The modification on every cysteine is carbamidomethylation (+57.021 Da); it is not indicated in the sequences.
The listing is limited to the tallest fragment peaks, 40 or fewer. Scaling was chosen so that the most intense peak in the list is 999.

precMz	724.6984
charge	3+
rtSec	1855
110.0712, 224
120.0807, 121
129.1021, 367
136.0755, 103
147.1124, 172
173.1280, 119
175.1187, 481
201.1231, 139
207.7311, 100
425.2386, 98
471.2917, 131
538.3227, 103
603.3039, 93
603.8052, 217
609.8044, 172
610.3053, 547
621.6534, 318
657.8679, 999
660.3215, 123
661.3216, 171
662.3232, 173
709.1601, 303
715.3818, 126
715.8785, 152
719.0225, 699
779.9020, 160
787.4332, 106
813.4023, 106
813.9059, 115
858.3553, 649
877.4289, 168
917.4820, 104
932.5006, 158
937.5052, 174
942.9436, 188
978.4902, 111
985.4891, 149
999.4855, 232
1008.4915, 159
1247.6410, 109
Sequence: RQAEEEDLQREQLQMLR - 0.99
Chemical formula: C88H150N30O32S | Intensity explained: 49% | Bond coverage: 9 of 16 | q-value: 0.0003 | Species: Homo sapiens | Observed mass: 2171.073 Da | Residues whose order the peaks leave open: Q2-E5, L8-R10, E11-L13
Labelled peaks:
175.1187 y1
657.8679 y10 2+
715.3818 y11 2+
715.8785 y11 2+ isotope
719.0225 parent-NH3 3+
779.9020 y12 2+
813.4023 b13 2+
813.9059 b13 2+ isotope
858.3553 b7
877.4289 b14 2+
917.4820 y7
942.9436 b15 2+
999.4855 b16 2+
1008.4915 y16 2+

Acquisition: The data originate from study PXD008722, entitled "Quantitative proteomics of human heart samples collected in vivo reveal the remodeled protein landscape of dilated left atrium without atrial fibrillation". Sample species: Homo sapiens. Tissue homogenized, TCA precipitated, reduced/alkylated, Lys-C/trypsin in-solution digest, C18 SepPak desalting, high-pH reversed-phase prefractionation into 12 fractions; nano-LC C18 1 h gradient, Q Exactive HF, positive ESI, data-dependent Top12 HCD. Proteolysis was carried out with trypsin. Fragmentation method: HCD.